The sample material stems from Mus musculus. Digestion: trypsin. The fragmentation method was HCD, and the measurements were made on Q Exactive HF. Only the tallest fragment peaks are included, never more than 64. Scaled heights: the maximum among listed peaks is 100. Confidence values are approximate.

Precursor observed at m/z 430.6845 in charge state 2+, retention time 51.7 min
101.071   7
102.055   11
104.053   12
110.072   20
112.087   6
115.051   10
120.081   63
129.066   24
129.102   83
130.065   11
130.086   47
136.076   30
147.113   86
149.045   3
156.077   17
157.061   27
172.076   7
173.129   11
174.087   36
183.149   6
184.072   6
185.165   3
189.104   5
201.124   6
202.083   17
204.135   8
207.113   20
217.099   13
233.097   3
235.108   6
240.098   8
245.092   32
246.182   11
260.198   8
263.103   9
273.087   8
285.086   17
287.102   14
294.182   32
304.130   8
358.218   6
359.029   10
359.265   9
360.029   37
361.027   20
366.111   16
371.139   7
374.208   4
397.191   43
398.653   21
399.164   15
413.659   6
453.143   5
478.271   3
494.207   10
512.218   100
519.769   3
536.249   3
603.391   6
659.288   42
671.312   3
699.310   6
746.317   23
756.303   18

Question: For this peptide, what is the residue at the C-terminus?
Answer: The residue is lysine (K).

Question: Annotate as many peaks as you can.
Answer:
120.081 imm(F)
129.102 y1-H2O
130.086 y1-NH3
147.113 y1
174.087 a2
184.072 b2-H2O
202.083 b2
207.113 SF-CO internal
217.099 SF-H2O internal
235.108 SF internal
263.103 FD internal
294.182 y2
366.111 FDC internal
397.191 y3
453.143 SFDC internal
494.207 y4-H2O
512.218 y4
659.288 y5
746.317 y6

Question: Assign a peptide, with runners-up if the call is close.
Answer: NSFDCFK (secure, 99%)

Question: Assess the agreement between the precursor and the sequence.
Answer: Taking 430.6840 as the calculated m/z, the error equals +1.2 ppm.

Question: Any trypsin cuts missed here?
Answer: There are none.